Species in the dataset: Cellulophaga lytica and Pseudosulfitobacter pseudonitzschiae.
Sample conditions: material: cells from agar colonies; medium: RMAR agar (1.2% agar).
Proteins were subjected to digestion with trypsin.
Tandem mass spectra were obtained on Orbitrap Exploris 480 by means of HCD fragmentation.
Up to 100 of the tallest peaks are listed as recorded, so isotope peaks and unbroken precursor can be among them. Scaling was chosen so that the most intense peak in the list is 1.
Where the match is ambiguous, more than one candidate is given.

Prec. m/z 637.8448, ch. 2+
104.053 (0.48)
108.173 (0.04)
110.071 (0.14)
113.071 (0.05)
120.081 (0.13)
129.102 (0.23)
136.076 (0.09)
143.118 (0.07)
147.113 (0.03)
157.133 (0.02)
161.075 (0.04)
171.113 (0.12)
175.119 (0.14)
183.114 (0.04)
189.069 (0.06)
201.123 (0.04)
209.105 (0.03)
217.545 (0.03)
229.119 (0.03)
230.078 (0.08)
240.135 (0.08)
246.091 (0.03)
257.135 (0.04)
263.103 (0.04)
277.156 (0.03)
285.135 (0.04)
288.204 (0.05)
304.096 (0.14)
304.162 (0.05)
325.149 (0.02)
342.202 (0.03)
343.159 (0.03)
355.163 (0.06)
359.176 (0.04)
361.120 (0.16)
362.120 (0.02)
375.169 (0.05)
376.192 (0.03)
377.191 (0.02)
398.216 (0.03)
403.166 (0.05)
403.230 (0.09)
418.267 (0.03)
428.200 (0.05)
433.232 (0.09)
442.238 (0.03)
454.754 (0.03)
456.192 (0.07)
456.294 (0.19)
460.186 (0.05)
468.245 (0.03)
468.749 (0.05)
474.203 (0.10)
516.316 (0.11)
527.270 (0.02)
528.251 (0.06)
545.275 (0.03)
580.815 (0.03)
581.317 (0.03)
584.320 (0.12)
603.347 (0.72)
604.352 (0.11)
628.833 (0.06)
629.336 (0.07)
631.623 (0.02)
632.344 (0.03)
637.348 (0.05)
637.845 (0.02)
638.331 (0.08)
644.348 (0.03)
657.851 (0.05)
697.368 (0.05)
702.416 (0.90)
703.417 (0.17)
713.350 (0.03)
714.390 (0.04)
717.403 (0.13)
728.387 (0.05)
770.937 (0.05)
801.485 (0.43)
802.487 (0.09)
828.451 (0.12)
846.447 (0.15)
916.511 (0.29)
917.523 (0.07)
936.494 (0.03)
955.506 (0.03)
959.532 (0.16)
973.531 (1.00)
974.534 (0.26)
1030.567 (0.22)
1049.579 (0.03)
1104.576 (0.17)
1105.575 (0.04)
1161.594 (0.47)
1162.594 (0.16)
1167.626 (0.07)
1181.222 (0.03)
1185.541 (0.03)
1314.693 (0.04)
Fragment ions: M immonium (104.05); a2 (143.12); GM-CO internal (161.08); b2 (171.11); y1 (175.12); SL-H2O internal (183.11); GM internal (189.07); SL internal (201.12); VE internal (229.12); GMG internal (246.09); MGD internal (304.10); y2 (304.16); LVE internal (342.20); b4 (359.18); GMGD internal (361.12); GMGD internal isotope (362.12); MGDV internal (403.17); y3 (403.23); b5-H2O (456.19); b5 (474.20); y4 (516.32); y5 (603.35); y5 isotope (604.35); precursor-H2O 2+ (628.83); precursor-NH3 2+ (629.34); precursor 2+ (637.85); y6 (702.42); y6 isotope (703.42); y7 (801.49); y7 isotope (802.49); y8 (916.51); y9 (973.53); y9 isotope (974.53); y10 (1104.58); y10 isotope (1105.58); y11 (1161.59); y11 isotope (1162.59)
Likeliest peptide: LGMGDVVSLVER - 0.99
Mods: none
Chemical formula: C54H95N15O18S
Theoretical neutral mass: 1273.6700 Da
Matched intensity: 64%
Bond coverage: 11 of 11
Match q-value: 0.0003
Species: Cellulophaga lytica